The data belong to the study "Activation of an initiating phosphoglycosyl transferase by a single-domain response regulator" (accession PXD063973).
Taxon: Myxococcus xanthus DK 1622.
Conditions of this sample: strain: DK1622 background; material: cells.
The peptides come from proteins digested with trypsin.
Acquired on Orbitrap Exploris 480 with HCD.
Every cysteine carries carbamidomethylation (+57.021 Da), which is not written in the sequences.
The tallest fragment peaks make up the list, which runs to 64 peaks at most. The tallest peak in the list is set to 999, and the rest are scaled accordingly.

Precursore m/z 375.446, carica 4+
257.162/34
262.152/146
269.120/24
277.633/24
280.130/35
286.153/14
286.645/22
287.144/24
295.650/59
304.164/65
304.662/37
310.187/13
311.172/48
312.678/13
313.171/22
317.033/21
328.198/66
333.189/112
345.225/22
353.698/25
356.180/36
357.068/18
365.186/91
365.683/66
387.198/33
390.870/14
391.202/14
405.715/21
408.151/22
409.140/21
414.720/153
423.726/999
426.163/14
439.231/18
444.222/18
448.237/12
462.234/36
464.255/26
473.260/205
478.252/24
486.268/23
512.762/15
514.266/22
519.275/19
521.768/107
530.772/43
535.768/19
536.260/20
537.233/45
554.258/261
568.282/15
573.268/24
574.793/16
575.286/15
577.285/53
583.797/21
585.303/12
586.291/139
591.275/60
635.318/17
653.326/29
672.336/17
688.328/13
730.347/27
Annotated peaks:
y2: 262.152
y3: 333.189
y4: 462.234
y5: 591.275
y7++: 423.726
y8++: 473.260
y9++: 530.772
y10++: 586.291
b2: 257.162
b3: 328.198
b4: 439.231
b5: 554.258
b5++: 277.633
b6: 653.326
b9++: 519.275
b10++: 583.797
y4-H2O: 444.222
y5-H2O: 573.268
y6-NH3: 730.347
y6-H2O++: 365.186
y6-NH3++: 365.683
y7-H2O++: 414.720
y8-H2O++: 464.255
y9-H2O++: 521.768
y10-H2O++: 577.285
b3-H2O: 310.187
b3-NH3: 311.172
b5-NH3: 537.233
b5-NH3++: 269.120
b6-H2O: 635.318
b10-H2O++: 574.793
b10-NH3++: 575.286
int RE: 286.153
int QAQ[Ammonia-loss]D: 426.163
int VREE: 514.266
Peptide candidates:
  KQAQ[Ammonia-loss]DVVREEASR (very likely, 90%)
PTMs: ammonia loss on Q4; Monoisotopic mass: 1497.7536 Da; Backbone bonds with an ion: 9 of 12; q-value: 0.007; From protein: Small ribosomal subunit protein uS2 (rpsB, Q1D1H9); Species: Myxococcus xanthus; Measured neutral mass: 1497.755 Da; Order taken from the database: K1-Q2, V7-R8, S12-R13